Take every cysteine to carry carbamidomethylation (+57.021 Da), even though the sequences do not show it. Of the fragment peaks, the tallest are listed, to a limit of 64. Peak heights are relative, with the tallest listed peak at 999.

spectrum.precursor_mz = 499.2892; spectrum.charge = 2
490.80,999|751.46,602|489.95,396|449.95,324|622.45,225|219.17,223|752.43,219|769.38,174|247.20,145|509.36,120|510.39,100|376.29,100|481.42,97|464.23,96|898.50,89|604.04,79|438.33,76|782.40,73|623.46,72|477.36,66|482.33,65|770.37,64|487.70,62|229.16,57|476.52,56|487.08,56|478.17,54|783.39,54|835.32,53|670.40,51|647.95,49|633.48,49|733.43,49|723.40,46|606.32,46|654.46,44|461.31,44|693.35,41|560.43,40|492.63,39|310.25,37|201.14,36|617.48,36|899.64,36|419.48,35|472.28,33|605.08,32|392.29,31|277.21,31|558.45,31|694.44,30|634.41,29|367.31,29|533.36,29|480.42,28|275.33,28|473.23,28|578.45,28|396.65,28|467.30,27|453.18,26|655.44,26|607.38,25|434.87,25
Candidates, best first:
- VFELAYKK (confidence 0.99)
Chemical formula: C49H76N10O12
Mass error: -0.6 ppm
Explained intensity: 48%
Bonds covered: 6 of 7
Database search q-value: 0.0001
Precursor neutral mass: 996.564 Da
Ion assignments:
490.80,999 "unassigned"|751.46,602 "y(6)"|489.95,396 "parent-H2O++"|449.95,324 "y(7)++"|622.45,225 "y(5)"|219.17,223 "a(2)"|752.43,219 "y(6) isotope"|769.38,174 "unassigned"|247.20,145 "b(2)"|509.36,120 "y(4)"|510.39,100 "unassigned"|376.29,100 "b(3) or y(6)++"|481.42,97 "unassigned"|464.23,96 "unassigned"|898.50,89 "y(7)"|604.04,79 "unassigned"|438.33,76 "y(3)"|782.40,73 "unassigned"|623.46,72 "y(5) isotope"|477.36,66 "unassigned"|482.33,65 "unassigned"|770.37,64 "unassigned"|487.70,62 "unassigned"|229.16,57 "b(2)-H2O"|476.52,56 "unassigned"|487.08,56 "unassigned"|478.17,54 "unassigned"|783.39,54 "unassigned"|835.32,53 "unassigned"|670.40,51 "unassigned"|647.95,49 "unassigned"|633.48,49 "unassigned"|733.43,49 "y(6)-H2O"|723.40,46 "b(6)"|606.32,46 "unassigned"|654.46,44 "unassigned"|461.31,44 "a(4)"|693.35,41 "unassigned"|560.43,40 "b(5)"|492.63,39 "unassigned"|310.25,37 "unassigned"|201.14,36 "unassigned"|617.48,36 "unassigned"|899.64,36 "y(7) isotope"|419.48,35 "unassigned"|472.28,33 "unassigned"|605.08,32 "unassigned"|392.29,31 "unassigned"|277.21,31 "unassigned"|558.45,31 "unassigned"|694.44,30 "unassigned"|634.41,29 "unassigned"|367.31,29 "unassigned"|533.36,29 "unassigned"|480.42,28 "unassigned"|275.33,28 "y(2)"|473.23,28 "unassigned"|578.45,28 "unassigned"|396.65,28 "unassigned"|467.30,27 "unassigned"|453.18,26 "unassigned"|655.44,26 "unassigned"|607.38,25 "unassigned"|434.87,25 "unassigned"

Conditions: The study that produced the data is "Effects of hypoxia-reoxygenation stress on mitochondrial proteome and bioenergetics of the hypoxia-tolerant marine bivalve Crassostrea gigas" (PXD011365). Sample from Magallana gigas. The sample: material: gill mitochondria; extract: phosphoprotein-enriched mitochondrial proteins. Digestion of the proteins employed trypsin. Fragment m/z values are accurate only to about 0.5.